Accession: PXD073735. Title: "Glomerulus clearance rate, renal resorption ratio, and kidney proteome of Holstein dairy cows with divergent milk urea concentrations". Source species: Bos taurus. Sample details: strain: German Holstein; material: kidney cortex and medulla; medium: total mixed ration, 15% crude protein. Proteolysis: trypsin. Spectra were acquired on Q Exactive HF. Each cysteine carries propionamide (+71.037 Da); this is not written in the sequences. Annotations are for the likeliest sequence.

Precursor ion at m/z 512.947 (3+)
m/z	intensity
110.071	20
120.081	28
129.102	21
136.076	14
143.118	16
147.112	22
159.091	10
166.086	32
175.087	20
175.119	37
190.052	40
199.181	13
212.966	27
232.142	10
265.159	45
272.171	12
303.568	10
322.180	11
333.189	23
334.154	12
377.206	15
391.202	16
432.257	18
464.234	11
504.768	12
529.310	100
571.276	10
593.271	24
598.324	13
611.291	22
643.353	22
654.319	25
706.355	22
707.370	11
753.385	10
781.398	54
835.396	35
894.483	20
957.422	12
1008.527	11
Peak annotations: y1 = 175.119 | y2 = 232.142 | y3 = 333.189 | y4 = 432.257 | y5 = 529.310 | y5²⁺ = 265.159 | y6 = 643.353 | y6²⁺ = 322.180 | b6 = 611.291 | b8 = 781.398 | b8²⁺ = 391.202 | b9 = 894.483 | b10 = 1008.527 | b10²⁺ = 504.768 | imm. H = 110.071 | imm. Y = 136.076
Candidate peptides:
* PGYHGVLGINPVTGR: firm
Calculated monoisotopic mass: 1535.8209 Da
Intensity explained: 49%
Cleavages seen: 8 of 14
Protein: Anoctamin (ANO10, A0AAA9SX05)
Position in protein: 286-300
Order not fixed by the main ion series: P1-V6, L7-G8